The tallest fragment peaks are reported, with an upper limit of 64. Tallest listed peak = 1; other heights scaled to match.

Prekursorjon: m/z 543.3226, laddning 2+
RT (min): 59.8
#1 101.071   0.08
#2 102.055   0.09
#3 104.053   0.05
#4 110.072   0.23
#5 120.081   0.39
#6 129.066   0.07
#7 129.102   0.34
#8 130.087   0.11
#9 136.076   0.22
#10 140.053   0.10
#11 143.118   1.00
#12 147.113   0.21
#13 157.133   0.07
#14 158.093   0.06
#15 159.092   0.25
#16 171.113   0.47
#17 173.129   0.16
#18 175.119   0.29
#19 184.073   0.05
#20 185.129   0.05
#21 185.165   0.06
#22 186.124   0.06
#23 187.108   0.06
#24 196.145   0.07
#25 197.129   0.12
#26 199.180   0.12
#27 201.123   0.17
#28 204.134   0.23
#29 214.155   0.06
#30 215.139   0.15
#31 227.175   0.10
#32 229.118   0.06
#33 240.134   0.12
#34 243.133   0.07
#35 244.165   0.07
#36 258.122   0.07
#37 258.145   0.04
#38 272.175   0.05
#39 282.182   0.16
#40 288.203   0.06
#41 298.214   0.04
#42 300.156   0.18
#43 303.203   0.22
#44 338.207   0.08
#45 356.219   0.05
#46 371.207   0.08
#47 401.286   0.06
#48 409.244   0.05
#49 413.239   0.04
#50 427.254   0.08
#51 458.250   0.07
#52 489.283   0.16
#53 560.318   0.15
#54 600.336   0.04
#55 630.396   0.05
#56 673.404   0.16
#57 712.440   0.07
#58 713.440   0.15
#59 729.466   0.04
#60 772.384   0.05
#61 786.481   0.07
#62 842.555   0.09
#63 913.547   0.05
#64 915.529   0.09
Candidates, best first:
- AVEILAWVGK [very strong]
Modified residues: none | Elemental formula: C52H84N12O13 | Calculated mass: 1084.6281 Da | Mass error: +2.4 ppm | Intensity explained: 61% | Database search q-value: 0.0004 | Stretches of unproven order: A1-V2
Peaks accounted for: 102.06 = E immonium, 129.10 = y1-H2O, 130.09 = y1-NH3, 143.12 = a2, 147.11 = y1, 157.13 = internal LA-CO, 159.09 = W immonium, 171.11 = b2, 185.13 = internal LA, 186.12 = y2-H2O, 187.11 = y2-NH3, 199.18 = internal IL-CO, 201.12 = internal VE-CO, 204.13 = y2, 215.14 = internal EI-CO, 227.18 = internal IL, 229.12 = internal VE, 243.13 = internal EI, 258.12 = internal AW, 298.21 = internal ILA, 300.16 = b3, 303.20 = y3, 338.21 = internal EIL-H2O, 356.22 = internal EIL, 371.21 = internal LAW, 413.24 = b4, 427.25 = internal EILA, 489.28 = y4, 560.32 = y5, 673.40 = y6, 786.48 = y7, 915.53 = y8

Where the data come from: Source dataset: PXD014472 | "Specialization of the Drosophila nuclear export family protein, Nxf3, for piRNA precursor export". Species sampled: Drosophila melanogaster. The study asks how piRNA precursors from dual-strand clusters in Drosophila ovaries are exported from the nucleus, and identifies Bootlegger and Nxf3 as required factors. Nxf3 was immunoprecipitated from wild-type ovaries and its co-purifying proteins were identified by mass spectrometry. Sample details: strain: w1118; material: ovary; genotype: wild type (control); time: 3-5 days old; treatment: Nxf3 immunoprecipitation; extract: anti-Nxf3 immunoprecipitate, on-bead trypsin digest. Digestion protease: trypsin. Instrument and fragmentation method: Q Exactive HF, HCD.